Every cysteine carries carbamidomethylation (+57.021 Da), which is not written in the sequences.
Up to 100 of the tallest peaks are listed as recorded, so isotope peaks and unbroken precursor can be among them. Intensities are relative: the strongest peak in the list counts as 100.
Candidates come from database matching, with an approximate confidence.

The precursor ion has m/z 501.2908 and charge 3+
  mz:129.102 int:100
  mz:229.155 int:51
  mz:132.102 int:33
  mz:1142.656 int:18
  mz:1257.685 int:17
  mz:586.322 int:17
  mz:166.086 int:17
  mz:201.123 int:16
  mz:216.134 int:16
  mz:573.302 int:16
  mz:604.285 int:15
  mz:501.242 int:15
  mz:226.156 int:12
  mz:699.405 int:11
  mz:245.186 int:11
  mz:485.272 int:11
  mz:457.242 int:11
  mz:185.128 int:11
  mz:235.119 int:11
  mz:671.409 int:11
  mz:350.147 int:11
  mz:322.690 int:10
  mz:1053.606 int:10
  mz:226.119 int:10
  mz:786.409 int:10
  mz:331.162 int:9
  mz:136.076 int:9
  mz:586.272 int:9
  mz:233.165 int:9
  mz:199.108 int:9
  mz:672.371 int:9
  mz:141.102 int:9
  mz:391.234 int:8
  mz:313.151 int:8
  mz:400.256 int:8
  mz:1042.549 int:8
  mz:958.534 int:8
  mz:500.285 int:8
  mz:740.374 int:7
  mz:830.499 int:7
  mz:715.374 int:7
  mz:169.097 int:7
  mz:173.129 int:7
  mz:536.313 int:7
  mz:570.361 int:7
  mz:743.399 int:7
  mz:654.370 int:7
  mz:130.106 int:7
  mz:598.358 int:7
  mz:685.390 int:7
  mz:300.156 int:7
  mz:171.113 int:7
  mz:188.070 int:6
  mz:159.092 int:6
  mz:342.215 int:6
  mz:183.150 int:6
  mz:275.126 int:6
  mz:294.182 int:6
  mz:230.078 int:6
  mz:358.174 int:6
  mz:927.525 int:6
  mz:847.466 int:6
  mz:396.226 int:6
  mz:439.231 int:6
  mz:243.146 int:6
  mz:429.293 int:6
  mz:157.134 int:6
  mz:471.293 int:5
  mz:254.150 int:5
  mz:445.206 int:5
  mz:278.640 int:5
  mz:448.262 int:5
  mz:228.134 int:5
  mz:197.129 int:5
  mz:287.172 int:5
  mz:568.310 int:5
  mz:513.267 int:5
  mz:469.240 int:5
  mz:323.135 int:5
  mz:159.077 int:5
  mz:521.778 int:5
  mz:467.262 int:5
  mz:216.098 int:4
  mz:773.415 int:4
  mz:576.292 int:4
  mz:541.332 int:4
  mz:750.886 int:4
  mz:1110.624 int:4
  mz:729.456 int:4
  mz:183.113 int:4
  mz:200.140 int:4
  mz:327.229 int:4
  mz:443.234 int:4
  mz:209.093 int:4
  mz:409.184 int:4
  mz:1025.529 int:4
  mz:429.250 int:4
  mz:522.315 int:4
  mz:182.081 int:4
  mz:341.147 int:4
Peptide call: SKDNKVTGKLADLL (secure, 99%)
Modified residues: none; Elemental formula: C65H116N18O22; Precursor mass error: -0.4 ppm; Bonds covered: 11 of 13; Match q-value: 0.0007; Protein: Peptidase M24 domain-containing protein (CELE_W08E12.7, Q9N5B3); Protein positions: 141-154; Precursor neutral mass: 1500.851 Da; Termini: one end was not made by the enzyme; Order not fixed by the main ion series: S1-K2, G8-K9
Peak labels: 132.102 is y_1 | 166.086 is b_3++ | 199.108 is b_2-NH3 | 216.134 is b_2 | 245.186 is y_2 | 278.640 is b_5-NH3++ | 287.172 is internal-TGK | 300.156 is internal-LAD | 313.151 is b_3-H2O | 331.162 is b_3 | 342.215 is internal-NKV | 358.174 is internal-KDN | 400.256 is internal-TGKL | 445.206 is b_4 | 457.242 is internal-DNKV | 536.313 is b_10++ | 573.302 is b_5 | 672.371 is b_6 | 699.405 is y_13-NH3++ | 729.456 is y_7 | 773.415 is b_7 | 830.499 is y_8 | 958.534 is b_9 | 1053.606 is b_10-H2O | 1142.656 is b_11 | 1257.685 is b_12

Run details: The sample derives from Caenorhabditis elegans. Sample conditions: strain: syp-4::ha(ie29); gfp::cosa-1(meIs8); genotype: HA-tagged SYP-4, GFP-tagged COSA-1; material: meiotic nuclei from germline; time: young adult (48 hours after L1); medium: peptone-enriched nematode growth medium with E. coli OP50; treatment: bait: anti-HA antibody (SYP-4::HA); extract: anti-HA immunoprecipitation, in-gel digestion. Proteins were subjected to digestion with chymotrypsin.